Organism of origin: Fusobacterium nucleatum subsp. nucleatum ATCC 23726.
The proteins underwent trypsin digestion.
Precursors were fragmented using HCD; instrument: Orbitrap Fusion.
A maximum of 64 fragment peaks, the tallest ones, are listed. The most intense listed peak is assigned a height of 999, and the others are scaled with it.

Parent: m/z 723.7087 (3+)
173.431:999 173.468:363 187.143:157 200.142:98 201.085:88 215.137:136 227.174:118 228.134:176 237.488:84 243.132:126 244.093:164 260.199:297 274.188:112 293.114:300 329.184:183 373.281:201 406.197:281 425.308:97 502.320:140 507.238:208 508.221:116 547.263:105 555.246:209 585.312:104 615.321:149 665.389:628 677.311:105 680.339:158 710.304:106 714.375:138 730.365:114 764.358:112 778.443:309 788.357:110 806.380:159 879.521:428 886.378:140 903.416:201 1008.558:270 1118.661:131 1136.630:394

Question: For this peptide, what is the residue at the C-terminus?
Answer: Lysine, i.e. K.

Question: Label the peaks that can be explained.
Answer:
  187.143 y3^2
  200.142 a3
  215.137 int LT
  227.174 int II
  228.134 b3
  244.093 int NE
  260.199 y2
  293.114 int EY
  329.184 b4
  373.281 y3
  406.197 int IYE
  502.320 y4
  555.246 b6-NH3
  665.389 y5
  788.357 b8-H2O
  806.380 b8
  879.521 y7
  1008.558 y8
  1136.630 y10

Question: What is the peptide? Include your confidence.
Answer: GGLTNEYANIGAETIYEIIK (confidence 0.99)

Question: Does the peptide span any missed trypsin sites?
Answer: Zero.

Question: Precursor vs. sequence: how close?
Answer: Calc. m/z 723.7073, error +1.9 ppm.